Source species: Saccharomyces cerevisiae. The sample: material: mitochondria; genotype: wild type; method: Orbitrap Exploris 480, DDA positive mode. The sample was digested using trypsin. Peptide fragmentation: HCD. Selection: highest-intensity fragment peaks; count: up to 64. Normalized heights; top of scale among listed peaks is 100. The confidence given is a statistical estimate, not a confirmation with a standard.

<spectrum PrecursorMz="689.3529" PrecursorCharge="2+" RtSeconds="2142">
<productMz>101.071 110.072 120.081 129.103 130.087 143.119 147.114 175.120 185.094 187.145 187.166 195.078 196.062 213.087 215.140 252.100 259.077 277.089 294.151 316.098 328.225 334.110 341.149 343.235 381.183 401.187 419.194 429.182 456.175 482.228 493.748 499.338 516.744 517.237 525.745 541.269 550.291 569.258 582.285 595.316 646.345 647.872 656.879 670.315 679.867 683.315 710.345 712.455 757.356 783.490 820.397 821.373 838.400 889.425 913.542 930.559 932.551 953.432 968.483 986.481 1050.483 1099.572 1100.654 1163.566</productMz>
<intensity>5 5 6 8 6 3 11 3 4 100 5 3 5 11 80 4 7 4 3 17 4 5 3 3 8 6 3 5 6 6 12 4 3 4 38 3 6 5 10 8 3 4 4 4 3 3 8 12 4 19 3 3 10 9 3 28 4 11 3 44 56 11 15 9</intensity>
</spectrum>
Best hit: TILPDQDLTSM[Oxidation]K (0.99)
Theoretical neutral mass: 1376.6857 Da
Precursor error: +4.0 ppm
Explained intensity: 71%
From protein: Protein FMP25, mitochondrial (FMP25, Q08023)
Species: Saccharomyces cerevisiae
Measured neutral mass: 1376.691 Da
Ions assigned:
ion	m/z
Q immonium	101.071
y1-H2O	129.103
y1-NH3	130.087
y1	147.114
int. PD-CO	185.094
a2	187.145
int. PD	213.087
b2	215.140
y2	294.151
b3	328.225
int. PDQ	341.149
y3	381.183
int. PDQD	456.175
y4	482.228
y9-CH4SO++	493.748
y9-H2O++	516.744
y9-NH3++	517.237
y9++	525.745
y10-CH4SO++	550.291
int. PDQDL	569.258
y10++	582.285
y5	595.316
y6-CH4SO	646.345
y6	710.345
y7-H2O	820.397
y7-NH3	821.373
y7	838.400
y8	953.432
y9-CH4SO	986.481
y9	1050.483
y10-CH4SO	1099.572
y10	1163.566